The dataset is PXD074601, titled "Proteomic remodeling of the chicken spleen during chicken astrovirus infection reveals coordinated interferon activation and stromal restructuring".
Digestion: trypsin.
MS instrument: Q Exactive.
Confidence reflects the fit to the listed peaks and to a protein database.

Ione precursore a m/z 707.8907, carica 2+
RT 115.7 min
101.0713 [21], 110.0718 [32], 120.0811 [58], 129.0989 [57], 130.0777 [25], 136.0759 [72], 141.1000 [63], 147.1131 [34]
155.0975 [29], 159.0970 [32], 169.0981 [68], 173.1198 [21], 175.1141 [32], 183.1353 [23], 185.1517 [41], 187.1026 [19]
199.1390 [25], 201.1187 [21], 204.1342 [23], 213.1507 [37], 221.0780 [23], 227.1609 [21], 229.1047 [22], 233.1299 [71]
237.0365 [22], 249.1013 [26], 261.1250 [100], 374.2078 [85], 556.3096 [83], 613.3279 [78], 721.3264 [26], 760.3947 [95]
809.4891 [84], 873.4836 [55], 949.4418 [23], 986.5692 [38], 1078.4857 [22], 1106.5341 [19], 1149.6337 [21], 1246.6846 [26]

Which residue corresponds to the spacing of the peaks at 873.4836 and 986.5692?
The gap amounts to 113.0856; the matching residue is leucine or isoleucine (L/I) at residue mass 113.0841.

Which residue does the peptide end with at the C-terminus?
K (lysine).

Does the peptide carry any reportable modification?
No modification to report.

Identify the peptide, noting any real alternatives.
PAPYLIFGPPGTGK - firm

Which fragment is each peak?
imm(F): 120.0811
imm(Y): 136.0759
a2+: 141.1000
y1+: 147.1131
b2+: 169.0981
y2+: 204.1342
int. PY-CO: 233.1299
int. PY: 261.1250
int. PYL: 374.2078
y6+: 556.3096
y7+: 613.3279
y8+: 760.3947
y9+: 873.4836
y10+: 986.5692
y11+: 1149.6337
y12+: 1246.6846

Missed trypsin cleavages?
None present.

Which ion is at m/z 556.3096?
The peak at m/z 556.3096 belongs to y6+, i.e. the last 6 residues (PPGTGK), charge 1+.